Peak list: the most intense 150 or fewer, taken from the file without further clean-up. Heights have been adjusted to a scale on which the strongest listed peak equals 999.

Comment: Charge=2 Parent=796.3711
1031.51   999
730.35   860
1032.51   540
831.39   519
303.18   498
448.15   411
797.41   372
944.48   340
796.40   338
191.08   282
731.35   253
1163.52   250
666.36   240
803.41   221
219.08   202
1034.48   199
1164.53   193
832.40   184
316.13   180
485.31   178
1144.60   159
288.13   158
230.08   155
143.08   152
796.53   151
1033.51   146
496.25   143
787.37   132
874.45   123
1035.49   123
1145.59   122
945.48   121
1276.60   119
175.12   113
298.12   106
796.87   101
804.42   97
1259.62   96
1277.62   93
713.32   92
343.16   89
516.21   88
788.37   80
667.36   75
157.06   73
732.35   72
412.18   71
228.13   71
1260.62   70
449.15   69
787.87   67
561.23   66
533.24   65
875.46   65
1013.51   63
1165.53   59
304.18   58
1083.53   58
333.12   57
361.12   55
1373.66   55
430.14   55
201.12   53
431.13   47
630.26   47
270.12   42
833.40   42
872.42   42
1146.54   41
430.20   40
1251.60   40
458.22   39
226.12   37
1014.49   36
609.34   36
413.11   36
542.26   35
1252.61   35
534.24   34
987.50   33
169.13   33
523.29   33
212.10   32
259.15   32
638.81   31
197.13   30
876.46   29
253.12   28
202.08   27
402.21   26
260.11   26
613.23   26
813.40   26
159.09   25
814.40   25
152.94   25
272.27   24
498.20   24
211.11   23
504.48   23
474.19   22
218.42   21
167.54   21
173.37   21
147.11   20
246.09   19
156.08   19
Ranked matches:
- SMNDISLTPNTDQR (almost certain)
Elemental formula: C63H106N20O26S; Theoretical neutral mass: 1590.7308 Da; Bonds covered: 9 of 13; Protein match: Electrogenic sodium bicarbonate cotransporter 4 (SLC4A5, Q9BY07); Position in protein: 277-290; Taxon: Homo sapiens; Order not fixed by the main ion series: S1-M2, P9-D12
Peak identities: 1031.51: y9, 730.35: y6, 1032.51: y9 isotope, 831.39: y7, 303.18: y2, 448.15: b4, 944.48: y8, 191.08: a2, 731.35: y6 isotope, 219.08: b2, 832.40: y7 isotope, 1144.60: y10, 230.08: ND internal, 1033.51: y9 2nd isotope, 787.37: precursor-18(2+), 945.48: y8 isotope, 175.12: y1, 1259.62: y11, 713.32: y6-17, 343.16: NDI internal, 788.37: precursor-18(2+) 2nd isotope, 732.35: y6 2nd isotope, 1260.62: y11 isotope, 449.15: b4 isotope, 787.87: precursor-18(2+) isotope, 561.23: b5, 533.24: a5, 1013.51: y9-18, 304.18: y2 isotope, 333.12: b3, 361.12: MND internal, 1373.66: y12, 430.14: b4-18, 201.12: IS internal, 630.26: b6-18, 833.40: y7 2nd isotope, 1014.49: y9-17, 534.24: a5 isotope, 212.10: PN internal, 202.08: ND-28 internal, 246.09: MN internal

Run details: Derived from Homo sapiens. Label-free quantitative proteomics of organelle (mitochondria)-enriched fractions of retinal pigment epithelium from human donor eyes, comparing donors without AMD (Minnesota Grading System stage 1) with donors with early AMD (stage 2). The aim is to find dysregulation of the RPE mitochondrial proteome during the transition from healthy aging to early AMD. The enzyme used for digestion was trypsin. Instrument of acquisition: Orbitrap Fusion Lumos.